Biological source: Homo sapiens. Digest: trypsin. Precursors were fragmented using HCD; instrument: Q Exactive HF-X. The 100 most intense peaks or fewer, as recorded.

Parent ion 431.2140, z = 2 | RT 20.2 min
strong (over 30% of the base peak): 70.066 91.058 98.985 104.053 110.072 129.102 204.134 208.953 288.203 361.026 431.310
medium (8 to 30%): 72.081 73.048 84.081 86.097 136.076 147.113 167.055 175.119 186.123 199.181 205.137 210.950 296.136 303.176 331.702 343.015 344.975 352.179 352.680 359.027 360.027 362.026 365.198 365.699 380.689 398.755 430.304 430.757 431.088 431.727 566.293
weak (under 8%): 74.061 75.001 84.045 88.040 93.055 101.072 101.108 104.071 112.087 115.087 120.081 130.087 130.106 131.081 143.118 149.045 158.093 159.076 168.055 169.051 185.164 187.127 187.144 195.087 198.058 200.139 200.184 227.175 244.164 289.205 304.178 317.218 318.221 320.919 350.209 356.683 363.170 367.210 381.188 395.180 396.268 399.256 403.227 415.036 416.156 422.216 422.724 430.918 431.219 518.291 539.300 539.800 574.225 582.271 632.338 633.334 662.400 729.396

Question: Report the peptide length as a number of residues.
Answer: 7 residues long.

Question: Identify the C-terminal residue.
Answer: R, arginine.

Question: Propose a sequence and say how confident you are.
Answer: TGHYDLR
Est. probability: 99%

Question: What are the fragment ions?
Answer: y1 at 175.119, y2 at 288.203, y3 at 403.227, y4 at 566.293, y5(2+) at 352.179, y6(2+) at 380.689, b2 at 159.076, b3 at 296.136, b5 at 574.225, y1-NH3 at 158.093, a1 at 74.061, a2 at 131.081, internal HYD at 416.156, imm L/I at 86.097, imm D at 88.040, imm H at 110.072, imm R-NH3 at 112.087, imm Y at 136.076, y2 iso1 at 289.205, y5(2+) iso1 at 352.680, y6(2+) iso1 at 381.188

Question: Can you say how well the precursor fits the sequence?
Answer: By calculation the m/z is 431.2143, which means an error of -0.7 ppm.

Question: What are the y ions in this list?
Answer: y1, y2, y3, y4, y5 and y6.